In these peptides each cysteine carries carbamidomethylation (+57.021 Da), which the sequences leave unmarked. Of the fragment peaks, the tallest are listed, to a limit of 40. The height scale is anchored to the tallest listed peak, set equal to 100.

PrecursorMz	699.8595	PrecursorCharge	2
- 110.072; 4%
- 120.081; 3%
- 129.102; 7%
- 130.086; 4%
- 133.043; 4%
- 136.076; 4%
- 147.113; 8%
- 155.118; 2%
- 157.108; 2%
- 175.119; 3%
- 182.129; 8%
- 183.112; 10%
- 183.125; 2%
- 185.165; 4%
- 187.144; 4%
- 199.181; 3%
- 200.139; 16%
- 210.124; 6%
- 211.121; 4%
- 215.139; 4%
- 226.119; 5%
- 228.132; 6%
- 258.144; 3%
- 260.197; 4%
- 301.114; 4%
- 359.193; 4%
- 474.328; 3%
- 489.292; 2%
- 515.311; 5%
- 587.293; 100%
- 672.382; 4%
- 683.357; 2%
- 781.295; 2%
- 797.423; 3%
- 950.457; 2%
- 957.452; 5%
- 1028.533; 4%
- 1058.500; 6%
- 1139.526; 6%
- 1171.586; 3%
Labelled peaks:
ion	m/z
y1-H2O	129.102
y1-NH3	130.086
imm C(cam)	133.043
imm Y	136.076
y1	147.113
a2	200.139
b2-H2O	210.124
b2	228.132
y2	260.197
y4	474.328
y6	797.423
y7	957.452
y8	1058.500
b9	1139.526
y9	1171.586
Top hit: QVITCCYTLLK - almost certain
Formula: C61H103N15O18S2
Mass error: -0.2 ppm
Matched intensity: 31%
Bond coverage: 7 of 10
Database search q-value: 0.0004
Neutral mass: 1397.704 Da
Order not fixed by the main ion series: Q1-V2, C6-Y7, T8-L9

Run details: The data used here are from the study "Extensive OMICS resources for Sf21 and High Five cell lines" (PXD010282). The study's record names Spodoptera frugiperda and Trichoplusia ni. The sample: strain: Sf21; material: cells; extract: tryptic peptides, high pH reversed-phase prefractionated; method: MaxQuant Andromeda peak list, HCD FTMS. Digestion was done with trypsin. Multiply charged fragments may be listed at their singly charged m/z, since the data were charge-deconvoluted.